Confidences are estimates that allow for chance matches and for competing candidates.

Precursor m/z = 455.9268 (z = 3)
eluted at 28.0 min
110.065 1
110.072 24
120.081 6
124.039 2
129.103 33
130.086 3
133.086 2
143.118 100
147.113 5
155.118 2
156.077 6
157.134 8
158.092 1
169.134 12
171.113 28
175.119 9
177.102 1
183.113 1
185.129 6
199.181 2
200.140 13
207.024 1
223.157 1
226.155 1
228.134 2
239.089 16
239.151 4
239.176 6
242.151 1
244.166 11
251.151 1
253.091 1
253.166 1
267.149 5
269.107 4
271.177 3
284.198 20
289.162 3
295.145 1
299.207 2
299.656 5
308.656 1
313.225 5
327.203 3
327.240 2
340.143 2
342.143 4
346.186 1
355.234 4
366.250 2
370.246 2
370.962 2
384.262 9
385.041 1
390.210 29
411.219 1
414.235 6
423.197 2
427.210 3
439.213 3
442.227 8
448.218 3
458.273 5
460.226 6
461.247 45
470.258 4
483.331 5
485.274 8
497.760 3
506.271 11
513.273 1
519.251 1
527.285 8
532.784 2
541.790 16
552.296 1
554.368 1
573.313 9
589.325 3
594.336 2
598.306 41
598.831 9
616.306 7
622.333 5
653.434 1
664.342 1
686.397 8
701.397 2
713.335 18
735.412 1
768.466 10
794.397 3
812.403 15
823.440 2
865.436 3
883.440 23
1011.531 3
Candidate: GIIAKAVDHATNR (prob. 0.99)
Chemical formula: C58H100N20O18
Monoisotopic mass: 1364.7524 Da
Intensity explained: 67%
Source protein: Very long-chain specific acyl-CoA dehydrogenase, mitochondrial (ACADVL, P49748)
Location: 354-366
Protein's organism: Homo sapiens
Order not fixed by the main ion series: G1-I2
Marked peaks: 175.119 = y1; 289.162 = y2; 390.210 = y3; 461.247 = y4; 598.306 = y5; 299.656 = y5++; 713.335 = y6; 812.403 = y7; 883.440 = y8; 442.227 = y8++; 1011.531 = y9; 506.271 = y9++; 541.790 = y10++; 171.113 = b2; 284.198 = b3; 355.234 = b4; 483.331 = b5; 554.368 = b6; 653.434 = b7; 768.466 = b8; 158.092 = y1-NH3; 794.397 = y7-H2O; 865.436 = y8-H2O; 497.760 = y9-NH3++; 532.784 = y10-H2O++; 589.325 = y11-H2O++; 143.118 = a2; 327.240 = a4; 157.134 = int IA-CO; 185.129 = int IA; 200.140 = int AK; 271.177 = int AKA; 299.207 = int KAV; 313.225 = int IAK; 370.246 = int AKAV; 384.262 = int IAKA; 414.235 = int KAVD; 423.197 = int AVDH; 110.072 = immonium H

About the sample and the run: organism=Homo sapiens. Digestion of the proteins employed trypsin. Frag. method: HCD.